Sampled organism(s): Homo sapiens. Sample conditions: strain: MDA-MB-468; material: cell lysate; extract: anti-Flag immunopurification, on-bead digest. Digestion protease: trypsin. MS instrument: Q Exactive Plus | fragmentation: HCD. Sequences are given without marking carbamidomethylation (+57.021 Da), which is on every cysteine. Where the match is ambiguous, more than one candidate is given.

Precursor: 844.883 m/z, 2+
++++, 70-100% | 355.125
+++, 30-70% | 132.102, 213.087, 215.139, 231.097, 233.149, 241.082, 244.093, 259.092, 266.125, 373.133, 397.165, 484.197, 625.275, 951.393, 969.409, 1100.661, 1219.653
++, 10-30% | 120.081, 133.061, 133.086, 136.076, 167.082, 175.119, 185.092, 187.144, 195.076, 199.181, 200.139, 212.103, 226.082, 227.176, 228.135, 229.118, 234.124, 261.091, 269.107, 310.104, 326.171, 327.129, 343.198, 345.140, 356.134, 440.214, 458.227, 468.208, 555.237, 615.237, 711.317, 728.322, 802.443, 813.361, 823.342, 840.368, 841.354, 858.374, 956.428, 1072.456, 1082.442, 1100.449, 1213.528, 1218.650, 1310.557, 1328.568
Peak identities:
355.125 → b3-H2O
244.093 → int. EN
233.149 → y2
241.082 → b2-H2O
259.092 → b2
969.409 → b8
132.102 → y1
951.393 → b8-H2O
484.197 → int. SMHQ
231.097 → a2
373.133 → b3
266.125 → int. HQ
397.165 → int. MHQ
215.139 → y2-H2O
841.354 → b7
1328.568 → b11
1082.442 → b9-H2O
823.342 → b7-H2O
1100.449 → b9
200.139 → int. NL-CO
228.135 → int. NL
468.208 → b4-H2O
343.198 → y3-H2O
226.082 → int. EN-H2O
229.118 → int. LD
458.227 → y4-H2O
813.361 → a7
555.237 → b5-H2O
1213.528 → b10
1310.557 → b11-H2O
345.140 → a3
1072.456 → a9
269.107 → int. MH
Peptide: EENLSMHQMLDQTL
Conf.: 0.99
Alternatives: none close
Elemental formula: C69H113N19O26S2
Intensity explained: 61%
Bonds covered: 9 of 13
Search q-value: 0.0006
Measured neutral mass: 1687.751 Da
Residues whose order the peaks leave open: L4-H7